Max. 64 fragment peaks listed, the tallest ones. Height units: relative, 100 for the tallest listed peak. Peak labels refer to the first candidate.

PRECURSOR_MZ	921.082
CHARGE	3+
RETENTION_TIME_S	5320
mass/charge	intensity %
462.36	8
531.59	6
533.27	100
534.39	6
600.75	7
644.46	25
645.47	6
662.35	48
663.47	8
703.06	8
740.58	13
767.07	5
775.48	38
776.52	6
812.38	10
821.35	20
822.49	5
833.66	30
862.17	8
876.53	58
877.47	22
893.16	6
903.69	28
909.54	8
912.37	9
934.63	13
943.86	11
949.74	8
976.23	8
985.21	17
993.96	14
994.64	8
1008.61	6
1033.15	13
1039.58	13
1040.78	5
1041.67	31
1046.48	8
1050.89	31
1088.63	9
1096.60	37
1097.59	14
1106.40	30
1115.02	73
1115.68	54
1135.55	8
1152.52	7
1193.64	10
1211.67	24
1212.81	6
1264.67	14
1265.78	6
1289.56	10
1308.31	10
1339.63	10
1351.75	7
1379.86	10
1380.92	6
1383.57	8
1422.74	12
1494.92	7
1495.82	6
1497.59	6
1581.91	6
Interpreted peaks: 533.27 y4 | 662.35 y5 | 775.48 y6 | 876.53 y7 | 1039.58 y8 | 1096.60 y9 | 1211.67 y10 | 1339.63 y12 | 1497.59 y14 | 1152.52 y20(2+) | 821.35 b8 | 1135.55 b10 | 1264.67 b11 | 1351.75 b12 | 1422.74 b13 | 833.66 b16(2+) | 862.17 b17(2+) | 943.86 b18(2+) | 993.96 b19(2+) | 1050.89 b20(2+) | 1115.02 b21(2+) | 1308.31 b24(2+) | 1193.64 y10-H2O | 703.06 b13-H2O(2+) | 767.07 b15-H2O(2+) | 934.63 b18-H2O(2+) | 985.21 b19-H2O(2+) | 1041.67 b20-H2O(2+) | 740.58 b14(2+) or y14-H2O(2+) | 534.39 y4 iso1 | 663.47 y5 iso1 | 776.52 y6 iso1 | 822.49 b8 iso1 | 877.47 y7 iso1 | 1040.78 y8 iso1 | 1097.59 y9 iso1 | 1212.81 y10 iso1 | 1265.78 b11 iso1
Hits:
  ALGSEEAYKWESAGADGYTIEPC[Carbamidomethyl]EK | 0.99
PTMs: carbamidomethylation on C23
Monoisotopic mass: 2760.2225 Da
Cleavages seen: 14 of 24
From protein: Chaperone protein HtpG (htpG, P46208)
Species: Bacillus subtilis
Precursor neutral mass: 2760.224 Da
Order not fixed by the main ion series: A1-E5, E6-Y8, K9-W10, G14-A15, P22-E24

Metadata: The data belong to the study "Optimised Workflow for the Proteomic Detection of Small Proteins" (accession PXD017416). Material from Bacillus subtilis subsp. subtilis str. 168 was analysed. It compares small protein enrichment on small-pore solid phase material, alternative proteases to trypsin (Lys-C, Arg-C, chymotrypsin) and a proteogenomic search database, and applies the protocol to cells grown under 14 conditions. Experimental condition: strain: 168 trp+; material: cells; extract: trypsin digest; method: LTQ Orbitrap Elite, CID. Digestion: trypsin. Peptide fragmentation: CID. MS2 resolution: low (0.5 m/z tolerance).